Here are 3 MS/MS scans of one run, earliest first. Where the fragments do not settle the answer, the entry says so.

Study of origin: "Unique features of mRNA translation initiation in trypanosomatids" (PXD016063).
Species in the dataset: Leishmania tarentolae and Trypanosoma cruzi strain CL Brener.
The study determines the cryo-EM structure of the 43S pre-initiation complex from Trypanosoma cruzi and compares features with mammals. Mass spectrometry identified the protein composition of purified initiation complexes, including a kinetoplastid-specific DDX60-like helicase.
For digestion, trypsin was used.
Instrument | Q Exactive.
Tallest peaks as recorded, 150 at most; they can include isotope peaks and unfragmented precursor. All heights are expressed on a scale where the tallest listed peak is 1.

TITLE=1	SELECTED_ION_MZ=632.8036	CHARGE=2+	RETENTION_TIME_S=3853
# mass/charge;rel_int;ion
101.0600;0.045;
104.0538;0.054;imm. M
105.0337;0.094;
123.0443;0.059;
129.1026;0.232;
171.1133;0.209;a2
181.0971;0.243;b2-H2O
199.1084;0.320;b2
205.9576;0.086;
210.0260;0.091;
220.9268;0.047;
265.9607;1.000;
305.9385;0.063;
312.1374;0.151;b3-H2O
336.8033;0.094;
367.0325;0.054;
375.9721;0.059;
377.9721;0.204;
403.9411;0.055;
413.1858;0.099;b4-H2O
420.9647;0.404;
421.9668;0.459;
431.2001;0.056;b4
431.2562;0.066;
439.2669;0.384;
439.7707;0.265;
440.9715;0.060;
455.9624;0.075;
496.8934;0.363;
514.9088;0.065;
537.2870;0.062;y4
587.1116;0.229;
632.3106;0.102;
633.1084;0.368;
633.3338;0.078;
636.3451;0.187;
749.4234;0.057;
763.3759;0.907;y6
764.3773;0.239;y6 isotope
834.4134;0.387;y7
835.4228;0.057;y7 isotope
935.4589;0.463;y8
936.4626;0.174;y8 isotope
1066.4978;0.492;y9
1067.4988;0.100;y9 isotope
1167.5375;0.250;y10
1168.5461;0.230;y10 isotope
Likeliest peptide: PTMTAPEQYAR (confidence 0.99)

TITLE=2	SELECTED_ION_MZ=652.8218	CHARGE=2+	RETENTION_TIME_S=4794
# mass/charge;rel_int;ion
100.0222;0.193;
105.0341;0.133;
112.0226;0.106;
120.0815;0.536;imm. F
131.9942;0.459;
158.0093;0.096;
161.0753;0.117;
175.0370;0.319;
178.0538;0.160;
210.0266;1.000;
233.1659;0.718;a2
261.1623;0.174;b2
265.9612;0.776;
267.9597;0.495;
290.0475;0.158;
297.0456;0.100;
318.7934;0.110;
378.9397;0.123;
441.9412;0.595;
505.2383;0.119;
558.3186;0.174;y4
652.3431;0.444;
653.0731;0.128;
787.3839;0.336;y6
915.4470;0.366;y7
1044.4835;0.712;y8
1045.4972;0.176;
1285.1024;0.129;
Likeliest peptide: FLEQNDFHVR (confidence 0.90)

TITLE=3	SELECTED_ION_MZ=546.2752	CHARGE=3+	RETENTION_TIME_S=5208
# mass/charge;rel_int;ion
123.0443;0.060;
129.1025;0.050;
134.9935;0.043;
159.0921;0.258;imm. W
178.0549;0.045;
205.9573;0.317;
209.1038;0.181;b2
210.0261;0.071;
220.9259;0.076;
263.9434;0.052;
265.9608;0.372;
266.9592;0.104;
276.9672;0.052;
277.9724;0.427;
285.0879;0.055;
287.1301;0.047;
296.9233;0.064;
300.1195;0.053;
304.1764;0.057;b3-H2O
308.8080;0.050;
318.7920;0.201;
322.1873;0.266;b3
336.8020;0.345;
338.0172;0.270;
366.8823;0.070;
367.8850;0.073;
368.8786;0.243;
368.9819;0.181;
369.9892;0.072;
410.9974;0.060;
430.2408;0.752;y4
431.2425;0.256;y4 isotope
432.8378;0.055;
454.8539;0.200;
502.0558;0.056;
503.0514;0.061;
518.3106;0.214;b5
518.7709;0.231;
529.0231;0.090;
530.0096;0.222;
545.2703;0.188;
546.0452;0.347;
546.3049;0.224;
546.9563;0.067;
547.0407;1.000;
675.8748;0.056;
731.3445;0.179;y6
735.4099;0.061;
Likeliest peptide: HAIPVTDTAWDPTGR (confidence 0.45); or HALPVTDTAWDPTGR (confidence 0.45)
The I/L forms fit the peaks equally well.